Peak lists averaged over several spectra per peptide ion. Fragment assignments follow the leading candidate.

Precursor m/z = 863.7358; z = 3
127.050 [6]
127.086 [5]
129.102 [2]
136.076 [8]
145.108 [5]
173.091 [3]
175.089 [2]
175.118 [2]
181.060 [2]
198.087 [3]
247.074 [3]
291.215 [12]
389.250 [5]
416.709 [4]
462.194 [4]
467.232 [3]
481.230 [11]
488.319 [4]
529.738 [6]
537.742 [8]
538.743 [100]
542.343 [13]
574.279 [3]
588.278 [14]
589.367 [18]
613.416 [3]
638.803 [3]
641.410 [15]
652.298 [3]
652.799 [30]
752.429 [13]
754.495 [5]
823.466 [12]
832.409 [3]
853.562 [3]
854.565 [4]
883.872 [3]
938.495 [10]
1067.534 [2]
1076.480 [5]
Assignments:
y1: 175.118
y3: 389.250
y4: 488.319
y5: 589.367
y6: 752.429
y7: 823.466
y8: 938.495
y9: 1067.534
b5: 832.409
b5(2+): 416.709
b6(2+): 481.230
b7: 1076.480
b7(2+): 538.743
b8(2+): 588.278
b9(2+): 652.799
b13(2+): 883.872
b7-18(2+): 529.738
immonium Y: 136.076
tag ion: 145.108
Top hit: (itraq4)-IRC(cam)EEEDVEMSEDAYTVLTR
ID confidence: 0.99
Modified residues: an iTRAQ 4-plex tag on the N-terminus and carbamidomethylation on C3
Formula: C104[13C]3H173N28[15N]O41S2
Explained intensity: 71%
Bonds covered: 13 of 19
Order taken from the database: I1-E5, M10-S11, L18-T19

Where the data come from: The origin of the sample is Plasmodium falciparum. The data were collected using HCD fragmentation.